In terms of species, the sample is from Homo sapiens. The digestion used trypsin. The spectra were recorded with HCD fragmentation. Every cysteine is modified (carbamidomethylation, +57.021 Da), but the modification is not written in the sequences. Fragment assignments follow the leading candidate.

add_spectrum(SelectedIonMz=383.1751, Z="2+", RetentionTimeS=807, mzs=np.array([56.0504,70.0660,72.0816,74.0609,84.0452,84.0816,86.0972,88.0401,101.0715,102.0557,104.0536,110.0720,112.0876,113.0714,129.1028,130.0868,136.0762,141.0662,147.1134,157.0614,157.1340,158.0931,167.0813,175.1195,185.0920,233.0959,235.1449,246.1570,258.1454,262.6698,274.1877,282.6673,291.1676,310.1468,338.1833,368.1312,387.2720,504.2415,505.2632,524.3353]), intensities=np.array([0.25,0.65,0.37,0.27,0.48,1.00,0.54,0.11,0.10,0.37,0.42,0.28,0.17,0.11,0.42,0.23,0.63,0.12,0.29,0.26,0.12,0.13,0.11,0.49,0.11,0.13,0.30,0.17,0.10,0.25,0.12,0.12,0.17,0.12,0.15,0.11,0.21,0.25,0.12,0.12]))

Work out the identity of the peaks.
147.1134: y1 +K
291.1676: y3 +SG
505.2632: y5 +VD
129.1028: y1-H2O
130.0868: y1-NH3
233.0959: a2
72.0816: imm. V
84.0452: imm. E-H2O
84.0816: imm. K-NH3
88.0401: imm. D
102.0557: imm. E
104.0536: imm. M

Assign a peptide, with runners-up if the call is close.
MEVDSGK, 95%

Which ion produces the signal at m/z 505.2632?
The ion observed at m/z 505.2632 is y5. It represents the last 5 residues (VDSGK), charge 1+.

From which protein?
Nesprin-3 (SYNE3, Q6ZMZ3), residues 759 to 765.

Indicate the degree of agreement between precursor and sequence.
The error is -2.4 ppm, given a calculated m/z of 383.1760.